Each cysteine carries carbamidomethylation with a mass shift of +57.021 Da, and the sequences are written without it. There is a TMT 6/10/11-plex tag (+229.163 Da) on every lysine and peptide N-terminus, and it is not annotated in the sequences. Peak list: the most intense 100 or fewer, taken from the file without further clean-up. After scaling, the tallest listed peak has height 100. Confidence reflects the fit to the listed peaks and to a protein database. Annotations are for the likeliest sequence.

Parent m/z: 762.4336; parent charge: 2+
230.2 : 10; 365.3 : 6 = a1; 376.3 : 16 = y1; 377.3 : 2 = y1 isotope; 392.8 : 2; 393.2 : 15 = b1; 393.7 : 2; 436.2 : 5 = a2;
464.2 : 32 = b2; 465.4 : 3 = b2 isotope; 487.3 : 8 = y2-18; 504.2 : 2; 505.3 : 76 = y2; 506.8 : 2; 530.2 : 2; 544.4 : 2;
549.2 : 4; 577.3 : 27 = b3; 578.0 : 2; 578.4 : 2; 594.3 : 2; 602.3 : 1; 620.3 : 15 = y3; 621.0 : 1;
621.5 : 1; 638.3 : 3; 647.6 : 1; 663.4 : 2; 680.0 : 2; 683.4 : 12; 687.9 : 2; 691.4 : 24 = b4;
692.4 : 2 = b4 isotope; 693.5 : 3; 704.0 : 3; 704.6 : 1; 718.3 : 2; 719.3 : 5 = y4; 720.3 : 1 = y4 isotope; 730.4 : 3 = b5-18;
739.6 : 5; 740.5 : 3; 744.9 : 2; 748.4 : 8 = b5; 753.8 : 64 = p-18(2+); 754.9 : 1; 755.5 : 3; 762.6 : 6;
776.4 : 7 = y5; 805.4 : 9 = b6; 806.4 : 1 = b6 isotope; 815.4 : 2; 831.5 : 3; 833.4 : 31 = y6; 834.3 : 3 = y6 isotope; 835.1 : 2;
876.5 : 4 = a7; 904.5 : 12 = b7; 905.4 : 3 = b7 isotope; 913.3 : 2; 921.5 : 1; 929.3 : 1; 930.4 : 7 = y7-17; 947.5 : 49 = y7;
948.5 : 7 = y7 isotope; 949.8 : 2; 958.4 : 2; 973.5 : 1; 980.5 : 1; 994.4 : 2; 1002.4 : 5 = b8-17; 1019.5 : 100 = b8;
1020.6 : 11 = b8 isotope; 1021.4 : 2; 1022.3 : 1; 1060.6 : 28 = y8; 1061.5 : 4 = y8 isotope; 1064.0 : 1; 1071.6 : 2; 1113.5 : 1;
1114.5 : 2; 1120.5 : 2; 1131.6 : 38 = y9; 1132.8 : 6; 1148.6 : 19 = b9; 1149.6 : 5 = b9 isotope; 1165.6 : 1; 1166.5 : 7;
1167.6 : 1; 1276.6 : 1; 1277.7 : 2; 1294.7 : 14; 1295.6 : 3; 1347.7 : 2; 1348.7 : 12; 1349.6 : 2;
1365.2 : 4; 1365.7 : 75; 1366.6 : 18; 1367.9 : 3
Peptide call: YAINGGVDEK (0.99)
Elemental formula: C62[13C]8H112N14[15N]2O21
Mass error: +8.5 ppm
Share of listed intensity explained: 71%
Termini: one end was not made by the enzyme
Order not shown by the fragments: none

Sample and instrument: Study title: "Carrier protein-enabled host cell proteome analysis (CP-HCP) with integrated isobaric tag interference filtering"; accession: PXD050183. Sample species: Escherichia coli. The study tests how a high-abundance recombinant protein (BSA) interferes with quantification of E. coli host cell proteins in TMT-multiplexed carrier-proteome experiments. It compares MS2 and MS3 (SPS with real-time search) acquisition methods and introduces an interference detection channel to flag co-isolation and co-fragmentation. Protease: trypsin. The fragmentation method was CID, and the measurements were made on Orbitrap Fusion. The fragment scans are low resolution (about ±0.5 m/z).